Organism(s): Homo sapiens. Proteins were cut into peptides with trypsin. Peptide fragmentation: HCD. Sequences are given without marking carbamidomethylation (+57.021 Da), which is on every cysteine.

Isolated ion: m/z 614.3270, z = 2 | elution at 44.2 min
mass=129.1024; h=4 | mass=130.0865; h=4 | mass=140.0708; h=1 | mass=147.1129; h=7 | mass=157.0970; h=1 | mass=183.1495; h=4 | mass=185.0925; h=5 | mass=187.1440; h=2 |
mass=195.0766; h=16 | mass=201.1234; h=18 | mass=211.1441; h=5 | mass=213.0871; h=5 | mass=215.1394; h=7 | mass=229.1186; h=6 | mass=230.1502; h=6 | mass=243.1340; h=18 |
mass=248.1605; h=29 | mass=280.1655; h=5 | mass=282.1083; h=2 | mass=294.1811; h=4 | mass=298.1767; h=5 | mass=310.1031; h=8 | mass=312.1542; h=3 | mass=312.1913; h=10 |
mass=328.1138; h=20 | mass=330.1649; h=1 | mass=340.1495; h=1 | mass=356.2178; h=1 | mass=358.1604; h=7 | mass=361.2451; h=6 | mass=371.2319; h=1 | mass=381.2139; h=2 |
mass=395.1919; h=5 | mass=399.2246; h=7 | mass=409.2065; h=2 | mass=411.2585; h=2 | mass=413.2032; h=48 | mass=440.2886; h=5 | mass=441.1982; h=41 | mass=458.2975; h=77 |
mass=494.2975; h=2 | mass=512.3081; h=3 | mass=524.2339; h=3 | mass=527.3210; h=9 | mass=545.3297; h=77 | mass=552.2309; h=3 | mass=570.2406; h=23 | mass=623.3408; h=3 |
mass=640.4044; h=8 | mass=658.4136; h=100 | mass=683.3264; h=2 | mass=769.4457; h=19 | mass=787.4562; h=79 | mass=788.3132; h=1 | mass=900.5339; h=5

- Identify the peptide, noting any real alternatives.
  [-17.0265]-QTDLELSPLTK
Match confidence: confident, 99%
Alternatives: none

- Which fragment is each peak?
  [(129.10, "y1-H2O"), (130.09, "y1-NH3"), (147.11, "y1"), (183.15, "internal-PL-CO"), (185.09, "a2"), (187.14, "internal-LT-CO"), (195.08, "b2-H2O"), (201.12, "internal-LS"), (211.14, "internal-PL"), (213.09, "b2"), (215.14, "internal-LT"), (229.12, "internal-DL"), (230.15, "y2-H2O"), (243.13, "internal-LE"), (248.16, "y2"), (280.17, "internal-LSP-H2O"), (294.18, "internal-PLT-H2O"), (298.18, "internal-LSP"), (310.10, "b3-H2O"), (312.15, "internal-TDL-H2O"), (312.19, "internal-PLT"), (328.11, "b3"), (330.16, "internal-TDL"), (340.15, "internal-DLE-H2O"), (356.22, "internal-LEL"), (358.16, "internal-DLE"), (361.25, "y3"), (399.22, "internal-SPLT"), (411.26, "internal-LSPL"), (413.20, "a4"), (440.29, "y4-H2O"), (441.20, "b4"), (458.30, "y4"), (527.32, "y5-H2O"), (545.33, "y5"), (552.23, "b5-H2O"), (570.24, "b5"), (640.40, "y6-H2O"), (658.41, "y6"), (683.33, "b6"), (769.45, "y7-H2O"), (787.46, "y7"), (900.53, "y8")]

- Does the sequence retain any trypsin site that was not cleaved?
  None were missed.

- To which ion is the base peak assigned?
  The annotation at m/z 658.4136 is y6, which stands for the last 6 residues (LSPLTK), charge 1+.

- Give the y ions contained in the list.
  y1, y2, y3, y4, y5, y6, y7 and y8.

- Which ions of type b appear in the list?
  b2, b3, b4, b5 and b6.